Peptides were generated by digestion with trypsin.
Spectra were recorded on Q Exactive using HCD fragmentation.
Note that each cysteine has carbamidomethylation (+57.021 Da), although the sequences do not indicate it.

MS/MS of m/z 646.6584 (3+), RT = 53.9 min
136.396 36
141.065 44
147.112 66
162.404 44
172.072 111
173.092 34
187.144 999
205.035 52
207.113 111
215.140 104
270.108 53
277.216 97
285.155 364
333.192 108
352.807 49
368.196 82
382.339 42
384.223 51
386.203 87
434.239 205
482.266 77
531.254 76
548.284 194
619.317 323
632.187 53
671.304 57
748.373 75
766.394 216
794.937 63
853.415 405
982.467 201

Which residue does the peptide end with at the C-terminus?
The residue is lysine (K).

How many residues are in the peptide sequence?
18 residues in total.

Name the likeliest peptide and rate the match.
TINGLVEGTAESFANTWK
Reliability: very strong, 99%
Also possible: none in contention

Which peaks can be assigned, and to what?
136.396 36 ?
141.065 44 ?
147.112 66 y1
162.404 44 ?
172.072 111 int NG
173.092 34 int TA
187.144 999 a2
205.035 52 ?
207.113 111 ?
215.140 104 b2
270.108 53 ?
277.216 97 ?
285.155 364 int ING
333.192 108 y2
352.807 49 ?
368.196 82 b4-H2O
382.339 42 ?
384.223 51 int NGLV
386.203 87 b4
434.239 205 y3
482.266 77 b5-NH3
531.254 76 y4-NH3
548.284 194 y4
619.317 323 y5
632.187 53 ?
671.304 57 ?
748.373 75 y6-H2O
766.394 216 y6
794.937 63 ?
853.415 405 y7
982.467 201 y8

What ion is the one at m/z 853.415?
The ion y7 gives the peak at m/z 853.415; it corresponds to the last 7 residues (SFANTWK), charge 1+.

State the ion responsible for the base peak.
For m/z 187.144, the assignment is a2: the first 2 residues (TI), charge 1+, minus CO.

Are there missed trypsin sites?
No missed cleavages.